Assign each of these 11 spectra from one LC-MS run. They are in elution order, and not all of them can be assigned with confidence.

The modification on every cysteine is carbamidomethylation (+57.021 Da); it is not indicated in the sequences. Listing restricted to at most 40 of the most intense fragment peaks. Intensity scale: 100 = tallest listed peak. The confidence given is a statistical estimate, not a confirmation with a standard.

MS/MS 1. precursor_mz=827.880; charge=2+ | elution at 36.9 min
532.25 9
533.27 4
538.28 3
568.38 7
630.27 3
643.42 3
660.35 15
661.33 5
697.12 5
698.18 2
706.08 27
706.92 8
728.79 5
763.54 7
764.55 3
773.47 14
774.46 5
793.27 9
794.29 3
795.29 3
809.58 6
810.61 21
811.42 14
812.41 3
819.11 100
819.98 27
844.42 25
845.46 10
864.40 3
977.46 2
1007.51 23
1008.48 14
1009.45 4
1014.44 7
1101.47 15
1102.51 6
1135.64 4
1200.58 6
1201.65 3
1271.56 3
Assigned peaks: 532.25 = y4; 660.35 = y5 +Q; 773.47 = y6 +L; 844.42 = y7 +A; 1007.51 = y8 +Y; 1135.64 = y9 +K; 568.38 = y9²⁺; 706.08 = y11²⁺ +CD; 763.54 = y12²⁺ +D; 630.27 = b5-H2O; 793.27 = b6-H2O; 864.40 = b7-H2O; 977.46 = b8-H2O; 819.11 = p-H2O²⁺; 533.27 = y4+i; 661.33 = y5+i; 774.46 = y6+i; 845.46 = y7+i; 1008.48 = y8+i
Possible identities:
- EDCDKYALQTQQR 99%
Calculated monoisotopic mass: 1653.7417 Da

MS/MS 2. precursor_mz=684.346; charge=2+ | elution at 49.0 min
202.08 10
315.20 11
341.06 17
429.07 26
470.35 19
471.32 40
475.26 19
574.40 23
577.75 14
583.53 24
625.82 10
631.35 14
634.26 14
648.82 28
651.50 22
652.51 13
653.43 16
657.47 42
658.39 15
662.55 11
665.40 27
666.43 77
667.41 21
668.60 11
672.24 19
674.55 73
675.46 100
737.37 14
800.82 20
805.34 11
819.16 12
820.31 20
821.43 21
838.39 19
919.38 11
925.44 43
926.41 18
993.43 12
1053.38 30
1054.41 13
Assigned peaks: 475.26 = y4; 574.40 = y5 +V; 737.37 = y6 +Y; 838.39 = y7 +T; 925.44 = y8 +S; 1053.38 = y9 +Q; 202.08 = b2 +SN; 315.20 = b3 +I; 631.35 = b6 +QST; 675.46 = p-H2O²⁺; 926.41 = y8+i; 1054.41 = y9+i
Possible identities:
- SNIQSTYVNVDK 99%
Calculated monoisotopic mass: 1366.6729 Da

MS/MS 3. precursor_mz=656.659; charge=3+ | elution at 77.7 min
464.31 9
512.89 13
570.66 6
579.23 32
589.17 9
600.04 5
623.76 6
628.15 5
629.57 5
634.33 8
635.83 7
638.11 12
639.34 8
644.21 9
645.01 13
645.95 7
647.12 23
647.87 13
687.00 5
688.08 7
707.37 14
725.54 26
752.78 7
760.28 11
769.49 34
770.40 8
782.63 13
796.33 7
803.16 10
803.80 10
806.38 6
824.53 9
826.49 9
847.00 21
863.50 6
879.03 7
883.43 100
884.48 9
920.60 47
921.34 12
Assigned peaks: 464.31 = y4; 579.23 = y5 +D; 707.37 = y6 +K; 806.38 = y7 +V; 512.89 = y9²⁺ +AF; 725.54 = y14²⁺; 782.63 = y15²⁺ +N; 847.00 = y16²⁺ +E; 920.60 = y17²⁺ +F; 803.80 = b15²⁺
Possible identities:
- KFENPAAGEAFVKDTMGR 99%
Calculated monoisotopic mass: 1966.9571 Da

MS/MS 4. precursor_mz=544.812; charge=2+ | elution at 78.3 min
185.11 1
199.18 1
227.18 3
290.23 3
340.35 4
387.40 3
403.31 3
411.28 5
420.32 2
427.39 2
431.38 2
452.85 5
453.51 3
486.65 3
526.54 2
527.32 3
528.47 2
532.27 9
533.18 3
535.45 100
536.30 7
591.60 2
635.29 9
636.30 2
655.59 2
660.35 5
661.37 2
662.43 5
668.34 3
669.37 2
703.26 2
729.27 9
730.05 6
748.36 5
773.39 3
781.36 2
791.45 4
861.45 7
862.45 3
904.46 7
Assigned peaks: 420.32 = y4; 662.43 = y6 +LE; 791.45 = y7 +E; 904.46 = y8 +L; 452.85 = y8²⁺; 185.11 = b2 +LA; 403.31 = y4-NH3; 532.27 = y5-NH3; 773.39 = y7-H2O; 535.45 = p-H2O²⁺; 533.18 = y5-NH3+i
Possible identities:
- LALELESVSK 90%
Calculated monoisotopic mass: 1087.6125 Da

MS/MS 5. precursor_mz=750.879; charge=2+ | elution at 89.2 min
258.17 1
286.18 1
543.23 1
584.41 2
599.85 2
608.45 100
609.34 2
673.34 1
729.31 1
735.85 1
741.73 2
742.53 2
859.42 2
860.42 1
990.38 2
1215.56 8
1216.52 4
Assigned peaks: 859.42 = y8; 990.38 = y9 +M; 1215.56 = y11 +PQ; 608.45 = y11²⁺; 258.17 = a2; 860.42 = y8+i; 1216.52 = y11+i
Possible identities:
- WVPQMADNAEVLK 90%
Calculated monoisotopic mass: 1499.7442 Da

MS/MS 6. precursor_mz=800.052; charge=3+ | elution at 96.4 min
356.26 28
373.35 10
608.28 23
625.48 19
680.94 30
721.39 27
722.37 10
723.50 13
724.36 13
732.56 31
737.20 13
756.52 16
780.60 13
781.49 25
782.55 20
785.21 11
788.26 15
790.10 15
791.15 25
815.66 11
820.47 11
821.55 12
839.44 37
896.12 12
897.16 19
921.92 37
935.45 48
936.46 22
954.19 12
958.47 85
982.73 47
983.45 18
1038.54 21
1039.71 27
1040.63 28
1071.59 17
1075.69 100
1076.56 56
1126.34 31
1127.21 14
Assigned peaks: 608.28 = y6; 721.39 = y7 +I; 820.47 = y8 +V; 935.45 = y9 +D; 680.94 = y13²⁺; 737.20 = y14²⁺ +I; 815.66 = y15²⁺ +R; 897.16 = y16²⁺ +Y; 954.19 = y17²⁺ +N; 982.73 = y18²⁺ +G; 1075.69 = y20²⁺ +AD; 1038.54 = b9; 732.56 = b13²⁺; 790.10 = b14²⁺ +D; 839.44 = b15²⁺ +V; 896.12 = b16²⁺ +I; 723.50 = b13-H2O²⁺; 1126.34 = y21²⁺ or b21²⁺; 722.37 = y7+i; 936.46 = y9+i
Possible identities:
- FTADGNYRIPDNVDVISESSAK 99%
Calculated monoisotopic mass: 2397.1448 Da

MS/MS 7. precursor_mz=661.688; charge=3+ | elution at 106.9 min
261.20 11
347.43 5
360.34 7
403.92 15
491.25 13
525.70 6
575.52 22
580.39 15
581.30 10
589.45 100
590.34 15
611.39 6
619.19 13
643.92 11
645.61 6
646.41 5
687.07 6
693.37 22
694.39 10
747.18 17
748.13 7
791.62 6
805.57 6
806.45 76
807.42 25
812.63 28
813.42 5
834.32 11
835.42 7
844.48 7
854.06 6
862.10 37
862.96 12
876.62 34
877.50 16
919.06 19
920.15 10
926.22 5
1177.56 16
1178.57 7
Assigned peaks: 261.20 = y2 +NK; 360.34 = y3 +V; 491.25 = y4 +M; 834.32 = y7 +SQQ; 1177.56 = y10 +PFV; 589.45 = y10²⁺; 693.37 = b7; 347.43 = b7²⁺; 806.45 = b8 +L; 403.92 = b8²⁺; 525.70 = b10²⁺ +PF; 575.52 = b11²⁺ +V; 812.63 = b15²⁺; 862.10 = b16²⁺ +V; 919.06 = b17²⁺ +N; 580.39 = b6 or y10-H2O²⁺; 619.19 = y5 or b12²⁺; 747.18 = b14²⁺ or y6; 694.39 = b7+i; 807.42 = b8+i; 835.42 = y7+i; 1178.57 = y10+i
Possible identities:
- HGLSNALLPFVSQQMVNK 99%
Calculated monoisotopic mass: 1982.0408 Da

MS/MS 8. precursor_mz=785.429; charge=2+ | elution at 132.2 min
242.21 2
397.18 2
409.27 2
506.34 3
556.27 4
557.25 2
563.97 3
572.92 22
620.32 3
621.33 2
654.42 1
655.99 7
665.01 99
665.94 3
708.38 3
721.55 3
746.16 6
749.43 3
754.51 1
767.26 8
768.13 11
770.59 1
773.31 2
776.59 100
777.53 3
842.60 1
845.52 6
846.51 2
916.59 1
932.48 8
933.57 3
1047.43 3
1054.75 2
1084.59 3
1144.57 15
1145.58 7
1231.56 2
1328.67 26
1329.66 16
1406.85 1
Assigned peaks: 506.34 = y4; 845.52 = y7 +PLE; 932.48 = y8 +S; 1144.57 = y10 +PD; 572.92 = y10²⁺; 1328.67 = y12 +PS; 665.01 = y12²⁺; 721.55 = y13²⁺ +L; 563.97 = y10-H2O²⁺; 655.99 = y12-H2O²⁺; 620.32 = b6-H2O; 708.38 = b7-NH3; 1047.43 = b10-NH3; 776.59 = p-H2O²⁺; 846.51 = y7+i; 933.57 = y8+i; 1145.58 = y10+i; 1329.66 = y12+i
Possible identities:
- QLPSPDSPLEFLVK 99%
Calculated monoisotopic mass: 1568.8450 Da

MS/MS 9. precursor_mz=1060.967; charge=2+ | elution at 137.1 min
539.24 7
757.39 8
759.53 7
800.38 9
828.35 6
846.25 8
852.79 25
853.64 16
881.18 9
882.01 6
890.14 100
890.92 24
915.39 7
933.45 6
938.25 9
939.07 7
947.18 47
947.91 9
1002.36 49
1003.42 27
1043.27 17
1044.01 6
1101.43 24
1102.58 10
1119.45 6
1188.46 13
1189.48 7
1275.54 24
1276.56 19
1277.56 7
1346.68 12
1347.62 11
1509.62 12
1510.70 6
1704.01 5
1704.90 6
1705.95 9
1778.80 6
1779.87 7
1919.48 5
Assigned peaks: 539.24 = y5; 800.38 = y7 +NF; 1002.36 = y9 +SD; 1101.43 = y10 +V; 1188.46 = y11 +S; 1275.54 = y12 +S; 1346.68 = y13 +A; 1509.62 = y14 +Y; 1778.80 = y17 +PGD; 890.14 = y17²⁺; 947.18 = y18²⁺ +N; 846.25 = b8; 933.45 = b9 +S; 1119.45 = b11 +SV; 757.39 = b7-H2O; 828.35 = b8-H2O; 1003.42 = y9+i; 1102.58 = y10+i; 1276.56 = y12+i; 1347.62 = y13+i; 1510.70 = y14+i; 1779.87 = y17+i
Possible identities:
- EVNPGDYASSVSDNFFGMGK 99%
Calculated monoisotopic mass: 2119.9157 Da

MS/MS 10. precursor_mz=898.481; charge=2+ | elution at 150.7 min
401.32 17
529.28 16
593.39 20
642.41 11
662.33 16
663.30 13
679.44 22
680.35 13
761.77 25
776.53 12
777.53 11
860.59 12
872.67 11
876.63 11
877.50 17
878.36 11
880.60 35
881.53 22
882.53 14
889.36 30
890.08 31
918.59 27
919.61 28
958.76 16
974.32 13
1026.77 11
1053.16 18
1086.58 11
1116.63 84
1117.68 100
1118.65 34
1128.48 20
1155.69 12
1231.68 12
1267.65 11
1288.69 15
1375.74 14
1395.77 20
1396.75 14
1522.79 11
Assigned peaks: 401.32 = y3 +PER; 529.28 = y5 +GA; 642.41 = y6 +I; 1267.65 = b12; 1395.77 = b14 +GA; 889.36 = p-H2O²⁺; 1396.75 = b14+i
Possible identities:
- (ac)-TSLVGNVIQAEIGAPER 55%
- KQYSGLAESAKNIVMR isolated at M+1 15%

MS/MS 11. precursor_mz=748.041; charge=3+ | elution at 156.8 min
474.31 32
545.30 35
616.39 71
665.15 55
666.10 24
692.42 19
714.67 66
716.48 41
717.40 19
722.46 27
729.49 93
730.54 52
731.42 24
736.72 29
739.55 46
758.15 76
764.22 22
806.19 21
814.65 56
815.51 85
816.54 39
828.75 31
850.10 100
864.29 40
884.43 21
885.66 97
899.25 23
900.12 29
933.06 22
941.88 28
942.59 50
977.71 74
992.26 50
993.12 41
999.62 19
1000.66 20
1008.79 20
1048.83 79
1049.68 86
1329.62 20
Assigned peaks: 716.48 = y7; 815.51 = y8 +V; 1008.79 = y19²⁺; 665.15 = b12²⁺; 714.67 = b13²⁺ +V; 764.22 = b14²⁺ +V; 864.29 = b16²⁺ +EA; 899.25 = b17²⁺ +A; 992.26 = b19²⁺ +NA; 1048.83 = b20²⁺ +I; 999.62 = y19-H2O²⁺; 828.75 = y15²⁺ or b15²⁺; 717.40 = y7+i; 816.54 = y8+i
Possible identities:
- IIGSESDFFSNMVVEAANAIK 60%

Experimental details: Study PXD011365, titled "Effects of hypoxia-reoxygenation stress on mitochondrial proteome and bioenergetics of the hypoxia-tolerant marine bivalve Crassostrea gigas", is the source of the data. The sample analysed here came from Magallana gigas. The study asks how hypoxia-reoxygenation stress changes mitochondrial function and the mitochondrial proteome and phosphoproteome of the hypoxia-tolerant Pacific oyster. Gill mitochondria from oysters exposed to normoxia (control), 24 h hypoxia, or hypoxia followed by 1 h reoxygenation were analysed. Total mitochondrial proteome (n=3 per condition) and phosphoprotein-enriched fractions (n=5 per condition) were measured. Conditions of this sample: material: gill mitochondria; extract: phosphoprotein-enriched mitochondrial proteins. Enzyme: trypsin. For these spectra the fragmentation method was CID. MS2 resolution: low (0.5 m/z tolerance).